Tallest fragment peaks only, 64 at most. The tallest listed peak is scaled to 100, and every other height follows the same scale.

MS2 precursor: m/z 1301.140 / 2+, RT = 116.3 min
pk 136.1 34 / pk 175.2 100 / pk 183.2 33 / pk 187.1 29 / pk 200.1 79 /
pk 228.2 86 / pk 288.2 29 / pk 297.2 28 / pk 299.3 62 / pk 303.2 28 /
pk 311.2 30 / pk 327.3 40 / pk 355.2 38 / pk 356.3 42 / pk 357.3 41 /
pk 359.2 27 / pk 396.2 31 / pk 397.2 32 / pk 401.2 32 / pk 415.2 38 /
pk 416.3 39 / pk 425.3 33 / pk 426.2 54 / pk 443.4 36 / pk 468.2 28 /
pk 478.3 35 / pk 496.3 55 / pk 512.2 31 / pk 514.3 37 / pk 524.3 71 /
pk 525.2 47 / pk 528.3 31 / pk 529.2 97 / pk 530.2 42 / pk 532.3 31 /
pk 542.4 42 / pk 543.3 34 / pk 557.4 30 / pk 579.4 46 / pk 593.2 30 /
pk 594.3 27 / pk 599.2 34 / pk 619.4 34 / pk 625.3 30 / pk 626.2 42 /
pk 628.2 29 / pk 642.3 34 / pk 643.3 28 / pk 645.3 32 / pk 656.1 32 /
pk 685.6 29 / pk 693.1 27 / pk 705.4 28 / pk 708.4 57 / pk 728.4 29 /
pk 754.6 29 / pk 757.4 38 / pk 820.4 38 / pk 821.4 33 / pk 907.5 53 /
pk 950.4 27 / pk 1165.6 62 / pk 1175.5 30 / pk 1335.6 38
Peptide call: NIAGSVYDFVAEGIEEQAEYLKR
Probability: 99%
Chemical formula: C116H177N29O39
Intensity explained: 39%
Bond coverage: 15 of 22
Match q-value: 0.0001
Residues whose order the peaks leave open: N1-I2, F9-E12, G13-I14, Q17-A18
Assignments: 136.1: imm. Y, 175.2: y1+, 200.1: a2+, 228.2: b2+, 299.3: b3+, 303.2: y2+, 356.3: b4+, 416.3: y3+, 425.3: b5-H2O+, 426.2: b5-NH3+, 443.4: b5+, 542.4: b6+, 579.4: y4+, 705.4: b7+, 708.4: y5+, 820.4: b8+, 907.5: y7+, 950.4: b9-NH3+, 1165.6: y9+, 1335.6: y11+

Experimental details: The analysed material came from Salmonella phage SPN3US. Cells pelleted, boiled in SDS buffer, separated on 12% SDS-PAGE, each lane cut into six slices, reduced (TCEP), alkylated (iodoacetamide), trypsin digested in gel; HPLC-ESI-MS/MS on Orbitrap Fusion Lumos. The sample: material: cells; medium: M9CA medium with glucose. Digestion protease: trypsin. Instrument: Orbitrap Fusion Lumos. MS2 resolution: low (0.5 m/z tolerance).